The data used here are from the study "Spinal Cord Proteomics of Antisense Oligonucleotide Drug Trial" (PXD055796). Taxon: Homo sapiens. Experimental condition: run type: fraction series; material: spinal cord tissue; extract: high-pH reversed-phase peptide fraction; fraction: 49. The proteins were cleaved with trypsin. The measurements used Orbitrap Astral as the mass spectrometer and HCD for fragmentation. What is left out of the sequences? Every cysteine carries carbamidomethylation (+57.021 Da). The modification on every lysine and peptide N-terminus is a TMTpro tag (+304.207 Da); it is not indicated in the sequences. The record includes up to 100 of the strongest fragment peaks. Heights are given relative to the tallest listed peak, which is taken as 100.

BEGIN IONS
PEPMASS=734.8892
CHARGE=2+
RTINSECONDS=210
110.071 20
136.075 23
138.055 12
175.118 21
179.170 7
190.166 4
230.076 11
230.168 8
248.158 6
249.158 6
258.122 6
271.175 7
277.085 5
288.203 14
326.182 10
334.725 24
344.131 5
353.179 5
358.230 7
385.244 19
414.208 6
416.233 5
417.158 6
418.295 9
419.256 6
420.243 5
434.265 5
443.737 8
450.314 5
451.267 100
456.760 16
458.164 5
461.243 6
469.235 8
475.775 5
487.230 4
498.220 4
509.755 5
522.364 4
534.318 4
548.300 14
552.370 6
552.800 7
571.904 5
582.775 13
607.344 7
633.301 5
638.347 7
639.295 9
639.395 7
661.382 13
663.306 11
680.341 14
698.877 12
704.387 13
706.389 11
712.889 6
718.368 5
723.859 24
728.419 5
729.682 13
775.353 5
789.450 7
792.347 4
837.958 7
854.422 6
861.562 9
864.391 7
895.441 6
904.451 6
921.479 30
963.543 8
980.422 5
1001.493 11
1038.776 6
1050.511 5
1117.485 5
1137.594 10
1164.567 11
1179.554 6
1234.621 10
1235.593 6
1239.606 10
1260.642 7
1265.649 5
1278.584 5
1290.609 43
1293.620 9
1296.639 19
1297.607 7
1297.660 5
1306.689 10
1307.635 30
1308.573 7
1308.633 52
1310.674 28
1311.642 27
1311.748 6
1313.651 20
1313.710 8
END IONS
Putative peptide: NEIQNDYLR
P(correct): 99%
Modifications: only the fixed ones; Formula: C57[13C]7H102N16[15N]2O21; Monoisotopic mass: 1467.7642 Da; Precursor mass error: -0.3 ppm; Bond coverage: 7 of 8; Protein: 1-phosphatidylinositol 4,5-bisphosphate phosphodiesterase beta-1 (PLCB1, Q9NQ66); Location: 953-961; Protein's organism: Homo sapiens; Termini: one end was not made by the enzyme; Stretches of unproven order: N5-D6
Explained peaks:
* 136.075 = immonium Y
* 175.118 = y1
* 271.175 = y2-NH3
* 288.203 = y2
* 419.256 = b1
* 451.267 = y3
* 461.243 = y7²⁺
* 548.300 = b2
* 661.382 = b3
* 663.306 = y5-NH3
* 680.341 = y5
* 789.450 = b4
* 904.451 = y7-NH3
* 921.479 = y7
* 1001.493 = b6-NH3
* 1050.511 = y8
* 1164.567 = b7-NH3